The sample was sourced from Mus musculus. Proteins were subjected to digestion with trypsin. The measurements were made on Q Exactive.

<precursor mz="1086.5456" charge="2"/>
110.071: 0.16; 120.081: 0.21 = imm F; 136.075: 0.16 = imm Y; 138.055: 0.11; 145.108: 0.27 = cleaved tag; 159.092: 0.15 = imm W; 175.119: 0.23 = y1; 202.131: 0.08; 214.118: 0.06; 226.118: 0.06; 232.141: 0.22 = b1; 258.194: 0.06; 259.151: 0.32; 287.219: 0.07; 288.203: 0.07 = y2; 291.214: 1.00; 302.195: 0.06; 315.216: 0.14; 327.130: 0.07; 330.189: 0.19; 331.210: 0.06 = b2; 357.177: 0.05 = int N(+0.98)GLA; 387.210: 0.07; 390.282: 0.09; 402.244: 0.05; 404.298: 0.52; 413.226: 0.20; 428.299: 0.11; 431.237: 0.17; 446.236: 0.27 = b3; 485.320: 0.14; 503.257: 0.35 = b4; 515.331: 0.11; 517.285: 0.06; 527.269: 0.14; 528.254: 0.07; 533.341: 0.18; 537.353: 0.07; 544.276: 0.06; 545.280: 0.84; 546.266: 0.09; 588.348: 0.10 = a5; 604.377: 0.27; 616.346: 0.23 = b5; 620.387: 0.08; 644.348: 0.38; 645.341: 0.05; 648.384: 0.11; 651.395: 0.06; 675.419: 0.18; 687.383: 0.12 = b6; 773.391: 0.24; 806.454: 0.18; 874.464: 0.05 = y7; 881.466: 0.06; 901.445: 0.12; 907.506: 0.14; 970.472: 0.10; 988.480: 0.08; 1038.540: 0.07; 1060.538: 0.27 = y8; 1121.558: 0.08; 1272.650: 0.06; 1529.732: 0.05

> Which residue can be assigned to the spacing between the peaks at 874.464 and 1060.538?
Delta = 186.074; match: tryptophan (W) (residue mass 186.079).

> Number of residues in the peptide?
Its length is 17 residues.

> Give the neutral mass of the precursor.
2171.077 Da. Working: subtract the proton mass 1.00728 from the m/z, then multiply by 2.

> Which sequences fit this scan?
(+144.10)-SVN(+0.98)GLAFYDWENTELIR
Confidence: 99%

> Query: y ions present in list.
y1, y2, y7 and y8.

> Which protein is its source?
Coatomer subunit beta' (Copb2, O55029), residues 443 to 459.

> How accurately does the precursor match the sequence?
The calculated m/z equals 1086.5401; accordingly, the error equals +5.0 ppm.

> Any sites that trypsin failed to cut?
No missed sites.